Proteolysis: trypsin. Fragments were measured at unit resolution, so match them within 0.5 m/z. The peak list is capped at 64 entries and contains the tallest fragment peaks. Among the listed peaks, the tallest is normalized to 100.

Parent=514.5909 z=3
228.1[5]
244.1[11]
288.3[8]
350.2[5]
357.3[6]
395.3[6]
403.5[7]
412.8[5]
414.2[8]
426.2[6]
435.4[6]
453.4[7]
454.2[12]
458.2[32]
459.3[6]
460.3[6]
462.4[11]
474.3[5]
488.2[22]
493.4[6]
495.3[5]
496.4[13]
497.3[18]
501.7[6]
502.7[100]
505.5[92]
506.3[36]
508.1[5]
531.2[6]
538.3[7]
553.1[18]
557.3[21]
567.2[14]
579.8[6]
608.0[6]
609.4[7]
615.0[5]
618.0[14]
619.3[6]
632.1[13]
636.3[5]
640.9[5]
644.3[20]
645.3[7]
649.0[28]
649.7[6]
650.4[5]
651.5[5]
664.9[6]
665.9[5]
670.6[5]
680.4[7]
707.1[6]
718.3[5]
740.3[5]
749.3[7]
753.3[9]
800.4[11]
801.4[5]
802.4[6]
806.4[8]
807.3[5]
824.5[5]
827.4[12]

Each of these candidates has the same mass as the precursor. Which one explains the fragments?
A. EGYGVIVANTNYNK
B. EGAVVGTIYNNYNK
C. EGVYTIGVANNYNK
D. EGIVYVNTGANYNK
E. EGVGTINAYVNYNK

The answer is A. Count the b and y ions that match: 10 for A, 3 for B, 3 for C, 4 for D and 5 for E.

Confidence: very high, 99%
Ions assigned:
244.1: y2-NH3
350.2: b3
412.8: y7²⁺
462.4: y8²⁺
488.2: b5-H2O
502.7: b10²⁺
538.3: y4
619.3: b6
707.1: y13²⁺
718.3: b7
753.3: y6
806.4: y7-H2O
807.3: y7-H2O isotope
824.5: y7